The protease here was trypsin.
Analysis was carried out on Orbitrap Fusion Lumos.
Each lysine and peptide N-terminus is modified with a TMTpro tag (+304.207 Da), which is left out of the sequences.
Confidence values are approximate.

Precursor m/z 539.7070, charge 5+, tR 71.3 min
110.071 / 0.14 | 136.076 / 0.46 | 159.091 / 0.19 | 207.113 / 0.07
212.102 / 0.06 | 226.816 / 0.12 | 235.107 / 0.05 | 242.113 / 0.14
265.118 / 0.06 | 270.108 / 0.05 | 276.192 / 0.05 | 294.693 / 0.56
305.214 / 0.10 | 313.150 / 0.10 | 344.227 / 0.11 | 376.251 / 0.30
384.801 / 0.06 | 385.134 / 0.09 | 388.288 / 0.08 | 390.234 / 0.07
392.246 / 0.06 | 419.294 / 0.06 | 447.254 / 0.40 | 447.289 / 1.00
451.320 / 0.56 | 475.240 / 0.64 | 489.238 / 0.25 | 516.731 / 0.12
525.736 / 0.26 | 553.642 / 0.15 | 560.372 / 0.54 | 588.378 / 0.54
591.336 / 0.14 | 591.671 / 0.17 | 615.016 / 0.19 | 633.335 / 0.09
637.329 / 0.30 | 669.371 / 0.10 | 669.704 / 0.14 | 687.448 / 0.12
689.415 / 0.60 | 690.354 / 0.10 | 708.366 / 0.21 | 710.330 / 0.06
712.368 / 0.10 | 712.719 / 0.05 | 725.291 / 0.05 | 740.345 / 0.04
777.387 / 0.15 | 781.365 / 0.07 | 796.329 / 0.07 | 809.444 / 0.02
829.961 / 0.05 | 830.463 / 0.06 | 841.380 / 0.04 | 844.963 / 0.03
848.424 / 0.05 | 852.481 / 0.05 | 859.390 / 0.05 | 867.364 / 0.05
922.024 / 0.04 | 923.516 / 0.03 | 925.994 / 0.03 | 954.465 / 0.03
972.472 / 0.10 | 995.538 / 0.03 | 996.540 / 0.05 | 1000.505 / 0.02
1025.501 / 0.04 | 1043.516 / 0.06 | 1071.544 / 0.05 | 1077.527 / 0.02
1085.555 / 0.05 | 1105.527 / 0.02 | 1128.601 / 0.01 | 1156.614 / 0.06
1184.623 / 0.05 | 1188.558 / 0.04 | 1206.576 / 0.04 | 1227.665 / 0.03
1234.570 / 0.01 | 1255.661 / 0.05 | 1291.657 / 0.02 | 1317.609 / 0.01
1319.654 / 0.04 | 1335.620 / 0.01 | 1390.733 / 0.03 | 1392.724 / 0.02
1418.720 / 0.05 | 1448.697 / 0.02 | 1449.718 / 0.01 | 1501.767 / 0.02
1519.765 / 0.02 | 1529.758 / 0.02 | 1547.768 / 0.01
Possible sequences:
1) AAIEYAIANDRDSVTLVHK [0.99]
Mods: only the fixed ones
Theoretical neutral mass: 2693.4998 Da
Backbone bonds with an ion: 10 of 18
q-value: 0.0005
Order not shown by the fragments: A8-L16
Annotated peaks:
- y1, 451.320
- y2, 588.378
- y2++, 294.693
- y3, 687.448
- y3++, 344.227
- y12++, 829.961
- y12+++, 553.642
- y13+++, 591.336
- y14++, 922.024
- y14+++, 615.016
- y15+++, 669.371
- b1, 376.251
- b2, 447.289
- b3, 560.372
- b4, 689.415
- b5, 852.481
- b6, 923.516
- b16-H2O++, 995.538
- a2, 419.294
- internal YA-CO, 207.113
- internal YA, 235.107
- H immonium, 110.071
- Y immonium, 136.076
- intact tag, 305.214
- y13+++ M+1, 591.671
- y15+++ M+1, 669.704
- y12++ M+1, 830.463